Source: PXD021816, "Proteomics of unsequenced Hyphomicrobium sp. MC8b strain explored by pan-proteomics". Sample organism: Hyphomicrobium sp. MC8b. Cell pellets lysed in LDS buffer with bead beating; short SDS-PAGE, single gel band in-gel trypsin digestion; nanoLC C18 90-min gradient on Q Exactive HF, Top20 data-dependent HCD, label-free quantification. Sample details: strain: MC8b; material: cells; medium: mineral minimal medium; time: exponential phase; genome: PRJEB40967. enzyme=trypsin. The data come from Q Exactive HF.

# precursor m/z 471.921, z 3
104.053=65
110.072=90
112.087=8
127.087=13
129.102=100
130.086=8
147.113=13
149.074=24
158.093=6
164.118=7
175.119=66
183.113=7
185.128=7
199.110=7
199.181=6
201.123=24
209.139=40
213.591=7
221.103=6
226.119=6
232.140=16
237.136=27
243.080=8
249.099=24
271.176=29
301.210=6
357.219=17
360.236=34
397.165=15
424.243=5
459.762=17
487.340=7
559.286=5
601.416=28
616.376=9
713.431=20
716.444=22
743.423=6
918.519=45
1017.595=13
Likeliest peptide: MQHVAMDKLKGR, 0.99
Mods: none | Monoisotopic mass: 1412.7381 Da | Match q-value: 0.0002
Peaks accounted for: immonium M 104.05, immonium H 110.07, immonium R-NH3 112.09, y1-NH3 158.09, y1 175.12, int(HV-CO) 209.14, y2 232.14, int(HV) 237.14, b2-NH3 243.08, y5(2+) 301.21, y3 360.24, b3 397.17, y7(2+) 424.24, y8(2+) 459.76, y5 601.42, y6 716.44, y8 918.52, y9 1017.60